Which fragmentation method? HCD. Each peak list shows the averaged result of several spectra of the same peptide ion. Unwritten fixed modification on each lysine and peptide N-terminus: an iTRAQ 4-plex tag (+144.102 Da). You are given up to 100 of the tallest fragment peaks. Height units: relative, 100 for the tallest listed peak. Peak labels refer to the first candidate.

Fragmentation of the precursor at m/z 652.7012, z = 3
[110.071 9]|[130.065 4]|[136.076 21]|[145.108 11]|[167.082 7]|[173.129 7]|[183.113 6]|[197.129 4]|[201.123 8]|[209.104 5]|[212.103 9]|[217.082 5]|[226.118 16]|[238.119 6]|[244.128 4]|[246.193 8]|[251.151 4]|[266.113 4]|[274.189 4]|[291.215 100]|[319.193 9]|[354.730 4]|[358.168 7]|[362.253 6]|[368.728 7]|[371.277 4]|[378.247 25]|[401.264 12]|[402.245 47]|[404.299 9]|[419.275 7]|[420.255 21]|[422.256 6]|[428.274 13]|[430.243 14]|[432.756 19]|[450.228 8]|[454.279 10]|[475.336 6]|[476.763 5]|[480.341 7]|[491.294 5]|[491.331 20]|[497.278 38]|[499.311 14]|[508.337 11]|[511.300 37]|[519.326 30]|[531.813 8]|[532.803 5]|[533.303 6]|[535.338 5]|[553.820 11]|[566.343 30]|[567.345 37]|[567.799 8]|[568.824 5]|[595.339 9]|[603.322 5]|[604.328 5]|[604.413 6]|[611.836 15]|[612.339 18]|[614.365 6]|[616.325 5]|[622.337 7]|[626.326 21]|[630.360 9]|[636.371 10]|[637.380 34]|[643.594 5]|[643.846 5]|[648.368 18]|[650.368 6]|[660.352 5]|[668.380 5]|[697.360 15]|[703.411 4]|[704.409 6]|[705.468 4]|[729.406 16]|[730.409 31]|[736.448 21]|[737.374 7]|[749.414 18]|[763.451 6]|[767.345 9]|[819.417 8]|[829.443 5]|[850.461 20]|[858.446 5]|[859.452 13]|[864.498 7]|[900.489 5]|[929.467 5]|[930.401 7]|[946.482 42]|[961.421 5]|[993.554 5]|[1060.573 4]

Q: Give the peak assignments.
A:
- 291.215: y1
- 420.255: y2
- 519.326: y3
- 648.368: y4
- 749.414: y5
- 850.461: y6
- 371.277: b2
- 508.337: b3
- 637.380: b4
- 319.193: b4^2
- 736.448: b5
- 368.728: b5^2
- 864.498: b6
- 432.756: b6^2
- 993.554: b7
- 497.278: b7^2
- 553.820: b8^2
- 274.189: y1-17
- 402.245: y2-18
- 630.360: y4-18
- 595.339: b9-18^2
- 480.341: a3
- 110.071: H immonium
- 145.108: intact tag

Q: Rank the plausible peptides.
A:
* LLHEVQELTTEVEK [99%]